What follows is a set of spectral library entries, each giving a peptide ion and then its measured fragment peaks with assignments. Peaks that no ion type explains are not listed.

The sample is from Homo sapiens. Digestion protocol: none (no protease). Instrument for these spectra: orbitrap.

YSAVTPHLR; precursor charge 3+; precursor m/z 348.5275
{74.061, 328} "imm(T)"
{86.097, 258} "imm(L/I)"
{136.076, 999} "imm(Y)"
{158.093, 49} "y1-NH3+"
{175.120, 243} "y1+"
{213.137, 79} "y3++"
{223.108, 98} "a2+"
{258.146, 49} "int. SAV"
{312.185, 94} "y5++"
{425.261, 61} "y3+"
{522.316, 701} "y4+"
{623.363, 263} "y5+"
{722.433, 121} "y6+"
Est. probability: 0.99

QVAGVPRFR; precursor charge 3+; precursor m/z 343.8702
{72.080, 191} "imm(V)"
{84.045, 37} "imm(Q-NH3)"
{101.071, 24} "a1+"
{112.088, 24} "imm(R-NH3)"
{120.081, 15} "imm(F)"
{129.066, 13} "int. AG"
{175.119, 45} "y1+"
{200.140, 46} "a2+"
{210.124, 23} "b2-H2O+"
{211.108, 15} "b2-NH3+"
{228.135, 20} "b2+"
{279.662, 67} "y4-NH3++"
{282.146, 13} "b3-NH3+"
{322.191, 22} "y2+"
{337.711, 26} "y5++"
{339.169, 12} "b4-NH3+"
{461.264, 12} "y3-NH3+"
{558.316, 167} "y4-NH3+"
{575.342, 162} "y4+"
{714.411, 10} "y6-NH3+"
{731.432, 383} "y6+"
{802.469, 999} "y7+"
{901.538, 96} "y8+"
Est. probability: 0.99

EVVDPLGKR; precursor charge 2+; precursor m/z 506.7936
{72.082, 227} "imm(V)"
{84.045, 25} "imm(E-H2O)"
{86.097, 83} "imm(L/I)"
{102.056, 41} "a1+"
{175.119, 154} "y1+"
{187.108, 43} "int. VD-CO"
{201.123, 373} "a2+"
{211.108, 62} "b2-H2O+"
{215.103, 82} "int. VD"
{229.118, 166} "b2+"
{310.175, 43} "b3-H2O+"
{360.234, 57} "y3+"
{473.317, 39} "y4+"
{570.373, 999} "y5+"
{685.399, 277} "y6+"
{784.470, 321} "y7+"
Est. probability: 0.99

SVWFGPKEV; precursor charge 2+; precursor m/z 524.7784
{84.081, 43} "imm(K-NH3)"
{118.087, 104} "y1+"
{120.081, 84} "imm(F)"
{127.086, 49} "int. GP-CO"
{155.082, 61} "int. GP"
{159.092, 935} "imm(W)"
{159.113, 999} "a2+"
{187.107, 254} "b2+"
{226.156, 276} "int. PK"
{229.119, 89} "y2-H2O+"
{283.177, 210} "int. GPK"
{373.188, 129} "b3+"
{375.222, 50} "y3+"
{412.219, 244} "int. GPKE"
{472.278, 211} "y4+"
{529.300, 585} "y5+"
{676.368, 530} "y6+"
{845.422, 306} "y7-NH3+"
{862.443, 535} "y7+"
Est. probability: 0.99

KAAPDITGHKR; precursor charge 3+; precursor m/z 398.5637
{84.082, 884} "imm(K-NH3)"
{86.097, 239} "imm(L/I)"
{110.072, 161} "imm(H)"
{175.119, 364} "y1+"
{183.113, 226} "b2-NH3+"
{483.257, 158} "b5+"
{497.294, 274} "y4+"
{598.341, 599} "y5+"
{711.424, 297} "y6+"
{826.446, 168} "y7+"
{923.497, 999} "y8+"
Est. probability: 0.99